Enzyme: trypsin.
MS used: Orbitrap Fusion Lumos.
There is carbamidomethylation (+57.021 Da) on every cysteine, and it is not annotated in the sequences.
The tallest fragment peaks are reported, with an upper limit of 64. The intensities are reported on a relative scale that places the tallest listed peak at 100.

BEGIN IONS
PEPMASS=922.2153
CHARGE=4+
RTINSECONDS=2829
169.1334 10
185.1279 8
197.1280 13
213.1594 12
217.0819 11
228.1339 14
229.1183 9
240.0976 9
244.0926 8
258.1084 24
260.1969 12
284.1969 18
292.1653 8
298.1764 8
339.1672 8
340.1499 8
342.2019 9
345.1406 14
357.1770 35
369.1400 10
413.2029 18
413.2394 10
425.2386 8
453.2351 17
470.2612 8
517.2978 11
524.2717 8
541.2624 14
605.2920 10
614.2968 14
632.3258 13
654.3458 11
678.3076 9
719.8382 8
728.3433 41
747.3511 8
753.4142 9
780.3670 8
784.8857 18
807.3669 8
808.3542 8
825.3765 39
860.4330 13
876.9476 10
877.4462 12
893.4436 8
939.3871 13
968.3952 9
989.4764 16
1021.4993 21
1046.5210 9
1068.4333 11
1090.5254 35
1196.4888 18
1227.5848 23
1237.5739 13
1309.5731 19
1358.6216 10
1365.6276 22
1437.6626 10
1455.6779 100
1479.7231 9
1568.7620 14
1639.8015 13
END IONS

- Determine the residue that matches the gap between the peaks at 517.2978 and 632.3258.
  The residue matching the gap of 115.0280 is aspartate (D), residue mass 115.0269.

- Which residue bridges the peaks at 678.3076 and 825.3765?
  Spacing 147.0689 -> phenylalanine (F), residue mass 147.0684.

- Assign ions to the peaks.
  y2 +IK (260.1969); y4 +EQ (517.2978); y5 +D (632.3258); y6 +D (747.3511); y7 +L (860.4330); y8 +E (989.4764); y9 +T (1090.5254); y10 +H (1227.5848); y10^2+ (614.2968); y11 +M (1358.6216); y12 +P (1455.6779); y12^2+ (728.3433); y13 +L (1568.7620); y13^2+ (784.8857); y14 +A (1639.8015); y15^2+ +I (876.9476); b2 +YK (292.1653); b5 +EEQ (678.3076); b6 +F (825.3765); b8 +PV (1021.4993); b10 +TD (1237.5739); b11 +Q (1365.6276); y10-H2O^2+ (605.2920); y12-H2O (1437.6626); y18-NH3^2+ (1046.5210); b6-H2O (807.3669); b6-NH3 (808.3542); PV-CO internal (169.1334); IA internal (185.1279); PV internal (197.1280); LV internal (213.1594); TD internal (217.0819); VQ internal (228.1339); EV internal (229.1183); EQ-H2O internal (240.0976); DQ internal (244.0926); EQ internal (258.1084); VIA internal (284.1969); PVT internal (298.1764); EVI internal (342.2019); TDQ internal (345.1406); DQL internal (357.1770); PVTD internal (413.2029); EVIA internal (413.2394); LVQE internal (470.2612); PVTDQ internal (541.2624); PVTDQL internal (654.3458); y15^2+ M+1 (877.4462)

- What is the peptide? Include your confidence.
  YKEEQFPVTDQLVQEVIALPMHTELDDEQIK (99%)

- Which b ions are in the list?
  b2, b5, b6, b8, b10 and b11.

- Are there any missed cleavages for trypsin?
  1 found, after K2.

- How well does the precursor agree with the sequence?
  theoretical_mz=922.2131; error=+2.4 ppm.

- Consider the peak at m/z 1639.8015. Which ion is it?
  The peak at m/z 1639.8015 is assigned to y14, which represents the last 14 residues (ALPMHTELDDEQIK), charge 1+.